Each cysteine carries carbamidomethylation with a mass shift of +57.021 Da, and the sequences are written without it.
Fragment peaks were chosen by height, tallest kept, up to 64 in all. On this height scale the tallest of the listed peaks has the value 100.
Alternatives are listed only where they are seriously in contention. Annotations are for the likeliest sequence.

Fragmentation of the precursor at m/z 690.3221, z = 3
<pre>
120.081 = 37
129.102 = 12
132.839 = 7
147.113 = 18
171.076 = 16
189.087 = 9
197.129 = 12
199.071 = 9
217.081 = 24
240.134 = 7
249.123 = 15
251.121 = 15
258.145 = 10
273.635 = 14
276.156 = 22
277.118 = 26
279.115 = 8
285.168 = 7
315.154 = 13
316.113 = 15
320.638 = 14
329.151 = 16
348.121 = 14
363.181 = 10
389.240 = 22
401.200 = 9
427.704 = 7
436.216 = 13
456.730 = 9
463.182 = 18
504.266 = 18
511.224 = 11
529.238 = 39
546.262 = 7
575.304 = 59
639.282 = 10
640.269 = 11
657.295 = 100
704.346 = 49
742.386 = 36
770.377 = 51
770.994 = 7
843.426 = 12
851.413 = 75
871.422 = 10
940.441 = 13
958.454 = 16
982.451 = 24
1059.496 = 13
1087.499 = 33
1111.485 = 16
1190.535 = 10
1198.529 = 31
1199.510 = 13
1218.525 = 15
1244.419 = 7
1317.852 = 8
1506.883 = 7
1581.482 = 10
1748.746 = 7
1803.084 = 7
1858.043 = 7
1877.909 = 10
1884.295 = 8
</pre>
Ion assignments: 147.113 is y1; 276.156 is y2; 389.240 is y3; 504.266 is y4; 575.304 is y5; 704.346 is y6; 851.413 is y7; 982.451 is y8; 1111.485 is y9; 1198.529 is y10; 285.168 is b2; 529.238 is b4; 657.295 is b5; 329.151 is b5(2+); 770.377 is b6; 871.422 is b7; 436.216 is b7(2+); 958.454 is b8; 1087.499 is b9; 1218.525 is b10; 129.102 is y1-H2O; 258.145 is y2-H2O; 511.224 is b4-H2O; 639.282 is b5-H2O; 640.269 is b5-NH3; 320.638 is b5-NH3(2+); 427.704 is b7-NH3(2+); 940.441 is b8-H2O; 742.386 is a6; 843.426 is a7; 171.076 is int(TS-H2O); 189.087 is int(TS); 199.071 is int(SE-H2O); 217.081 is int(SE); 249.123 is int(FE-CO); 251.121 is int(MF-CO); 277.118 is int(FE); 279.115 is int(MF); 316.113 is int(EAD); 348.121 is int(SEM); 463.182 is int(FEAD); 120.081 is imm(F)
Putative peptide: QRDEQLTSEMFEADLEK, 99%
Calculated mass: 2067.9419 Da | Precursor error: +1.2 ppm | Matched intensity: 83% | From protein: G kinase-anchoring protein 1 (GKAP1, Q5VSY0)

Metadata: Derived from Homo sapiens. Conditions of this sample: clinical group: histologically normal; time: adult; material: testis; extract: basic reversed-phase peptide fractionation; method: basic reversed-phase fractionation, LTQ Orbitrap Elite; fraction: 19. The protease here was trypsin. Peptides were fragmented with HCD.